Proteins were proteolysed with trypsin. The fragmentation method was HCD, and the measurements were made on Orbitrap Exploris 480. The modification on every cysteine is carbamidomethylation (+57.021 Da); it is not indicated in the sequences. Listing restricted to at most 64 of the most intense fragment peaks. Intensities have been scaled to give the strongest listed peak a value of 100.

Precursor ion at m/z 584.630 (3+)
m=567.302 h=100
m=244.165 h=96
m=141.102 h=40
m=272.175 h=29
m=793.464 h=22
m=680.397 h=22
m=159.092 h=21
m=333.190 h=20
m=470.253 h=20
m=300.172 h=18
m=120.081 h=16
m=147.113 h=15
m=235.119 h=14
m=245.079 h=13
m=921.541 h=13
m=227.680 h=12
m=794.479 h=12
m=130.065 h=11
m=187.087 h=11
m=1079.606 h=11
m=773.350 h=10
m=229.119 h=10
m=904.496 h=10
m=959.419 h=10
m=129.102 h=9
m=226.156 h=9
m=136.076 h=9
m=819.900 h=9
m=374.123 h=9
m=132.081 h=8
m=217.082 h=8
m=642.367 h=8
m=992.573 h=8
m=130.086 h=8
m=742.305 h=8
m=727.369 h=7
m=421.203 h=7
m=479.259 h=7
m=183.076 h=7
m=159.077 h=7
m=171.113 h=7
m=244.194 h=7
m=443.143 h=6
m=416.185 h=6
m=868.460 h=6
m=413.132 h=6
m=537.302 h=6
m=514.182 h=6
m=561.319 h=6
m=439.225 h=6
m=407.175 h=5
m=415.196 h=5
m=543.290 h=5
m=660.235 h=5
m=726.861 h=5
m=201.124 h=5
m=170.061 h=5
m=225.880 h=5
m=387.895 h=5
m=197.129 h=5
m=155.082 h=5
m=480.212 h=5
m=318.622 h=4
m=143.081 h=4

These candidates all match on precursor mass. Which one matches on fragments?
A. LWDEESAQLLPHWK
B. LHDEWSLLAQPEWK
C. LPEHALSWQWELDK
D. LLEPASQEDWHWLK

It's A: LWDEESAQLLPHWK.

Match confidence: very high, 99%
Peaks accounted for:
y4: 567.302
a2: 272.175
y6: 793.464
y5: 680.397
immonium W: 159.092
y2: 333.190
y3: 470.253
b2: 300.172
y1: 147.113
internal PH: 235.119
internal DE: 245.079
y7: 921.541
y9: 1079.606
y7-17: 904.496
b8: 959.419
y1-18: 129.102
y13^2: 819.900
internal DEE: 374.123
internal ES: 217.082
y8: 992.573
y1-17: 130.086
b6-18: 742.305
internal SA: 159.077
b3: 415.196
y12^2: 726.861